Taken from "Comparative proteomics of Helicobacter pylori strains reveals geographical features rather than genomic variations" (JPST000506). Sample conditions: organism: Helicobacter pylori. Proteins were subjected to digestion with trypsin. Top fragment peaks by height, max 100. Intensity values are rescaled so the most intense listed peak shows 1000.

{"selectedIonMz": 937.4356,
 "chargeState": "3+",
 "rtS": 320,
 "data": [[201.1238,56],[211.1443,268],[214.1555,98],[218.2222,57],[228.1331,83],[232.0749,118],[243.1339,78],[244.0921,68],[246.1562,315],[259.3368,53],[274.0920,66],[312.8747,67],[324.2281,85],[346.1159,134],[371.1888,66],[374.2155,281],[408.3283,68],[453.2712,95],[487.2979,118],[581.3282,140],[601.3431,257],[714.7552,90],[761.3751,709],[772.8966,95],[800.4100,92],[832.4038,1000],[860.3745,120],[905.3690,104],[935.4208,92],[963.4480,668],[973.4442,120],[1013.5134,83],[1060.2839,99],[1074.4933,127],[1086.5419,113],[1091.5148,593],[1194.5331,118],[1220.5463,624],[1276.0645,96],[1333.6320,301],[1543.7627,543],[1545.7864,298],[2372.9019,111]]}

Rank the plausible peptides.
C[Carbamidomethyl]ANEETSLNFTPLLEQMAC[Carbamidomethyl]NLQAR
ID confidence: confident

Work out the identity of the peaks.
201.1238 → internal SL
211.1443 → internal PL
228.1331 → internal LN
232.0749 → b2
243.1339 → internal LE
244.0921 → internal NE
246.1562 → y2
324.2281 → internal PLL
346.1159 → b3
374.2155 → y3
453.2712 → internal PLLE
487.2979 → y4
581.3282 → internal PLLEQ
601.3431 → y5
761.3751 → y6
832.4038 → y7
905.3690 → b8
963.4480 → y8
1074.4933 → y9-NH3
1091.5148 → y9
1220.5463 → y10
1333.6320 → y11
1543.7627 → y13

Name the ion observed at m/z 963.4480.
m/z: 963.4480 | Ion: y8 | Description: the last 8 residues (MACNLQAR), charge 1+